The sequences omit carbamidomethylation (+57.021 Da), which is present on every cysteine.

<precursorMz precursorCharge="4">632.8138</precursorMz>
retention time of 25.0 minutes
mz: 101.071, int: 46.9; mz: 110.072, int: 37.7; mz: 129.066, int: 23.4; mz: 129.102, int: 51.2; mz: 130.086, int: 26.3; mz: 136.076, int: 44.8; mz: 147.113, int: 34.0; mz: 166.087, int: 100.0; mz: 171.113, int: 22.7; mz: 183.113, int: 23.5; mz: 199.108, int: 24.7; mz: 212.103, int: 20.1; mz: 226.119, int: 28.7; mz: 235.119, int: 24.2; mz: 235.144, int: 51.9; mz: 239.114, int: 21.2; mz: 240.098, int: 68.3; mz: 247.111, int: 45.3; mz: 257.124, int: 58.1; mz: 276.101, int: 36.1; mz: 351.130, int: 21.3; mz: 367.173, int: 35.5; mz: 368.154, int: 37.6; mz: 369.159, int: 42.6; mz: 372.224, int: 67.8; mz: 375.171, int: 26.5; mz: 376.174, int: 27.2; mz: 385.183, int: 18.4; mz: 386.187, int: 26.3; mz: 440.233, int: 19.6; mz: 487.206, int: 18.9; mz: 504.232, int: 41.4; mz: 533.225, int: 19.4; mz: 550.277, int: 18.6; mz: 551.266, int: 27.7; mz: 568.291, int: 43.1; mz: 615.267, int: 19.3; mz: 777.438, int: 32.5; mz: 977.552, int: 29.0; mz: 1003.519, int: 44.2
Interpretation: TPASSSSALSHPAKPHSVSSAGSSYK
Estimated confidence: 0.60
Peaks accounted for: 110.072 [H immonium], 129.102 [y1-18], 130.086 [y1-17], 136.076 [Y immonium], 147.113 [y1], 171.113 [a2], 199.108 [b2]

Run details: Recorded for this sample: material: SDS-PAGE gel band of immunoprecipitate; treatment: immunoprecipitation with monoclonal antibody; extract: antibody pull-down, in-gel digest. The protease used was trypsin. For these spectra the fragmentation method was HCD.